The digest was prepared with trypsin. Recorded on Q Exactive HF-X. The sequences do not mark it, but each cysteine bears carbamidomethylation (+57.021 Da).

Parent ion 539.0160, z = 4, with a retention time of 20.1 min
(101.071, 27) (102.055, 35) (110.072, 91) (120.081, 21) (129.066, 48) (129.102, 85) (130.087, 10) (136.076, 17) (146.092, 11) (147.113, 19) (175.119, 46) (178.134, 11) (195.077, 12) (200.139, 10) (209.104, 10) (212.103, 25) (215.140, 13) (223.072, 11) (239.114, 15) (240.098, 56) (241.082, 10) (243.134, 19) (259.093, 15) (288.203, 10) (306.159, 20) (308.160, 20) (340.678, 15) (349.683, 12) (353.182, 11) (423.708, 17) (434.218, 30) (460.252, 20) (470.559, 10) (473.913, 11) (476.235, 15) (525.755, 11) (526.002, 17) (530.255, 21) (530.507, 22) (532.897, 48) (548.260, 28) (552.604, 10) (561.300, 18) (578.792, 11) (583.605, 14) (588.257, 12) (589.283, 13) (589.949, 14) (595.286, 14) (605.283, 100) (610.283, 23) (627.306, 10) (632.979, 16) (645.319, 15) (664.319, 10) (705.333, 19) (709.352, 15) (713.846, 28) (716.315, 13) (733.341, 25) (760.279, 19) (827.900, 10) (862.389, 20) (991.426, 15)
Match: QQLEEVHAKVEEQGNQMR
P(correct): 0.99
Modified residues: none; Chemical formula: C88H145N29O32S; Precursor mass error: +0.8 ppm; Backbone bonds with an ion: 13 of 17; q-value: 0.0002; Measured neutral mass: 2152.035 Da; Order not fixed by the main ion series: E5-V6, A8-V10
Marked peaks:
  101.07 a1
  102.06 E immonium
  110.07 H immonium
  175.12 y1
  200.14 AK internal
  209.10 HA internal
  215.14 LE-CO internal
  239.11 b2-H2O
  240.10 b2-NH3
  241.08 EE-H2O internal
  243.13 LE internal
  259.09 EE internal
  306.16 y2
  353.18 b3-NH3
  423.71 b7-H2O++
  434.22 y3
  476.24 y12+++
  548.26 y4
  588.26 y5-NH3
  595.29 y15+++
  605.28 y5
  610.28 b5-H2O
  632.98 y16+++
  645.32 y11++
  705.33 y12-NH3++
  709.35 b6-H2O
  713.85 y12++
  716.32 y6-NH3
  733.34 y6
  827.90 y14++
  862.39 y7
  991.43 y8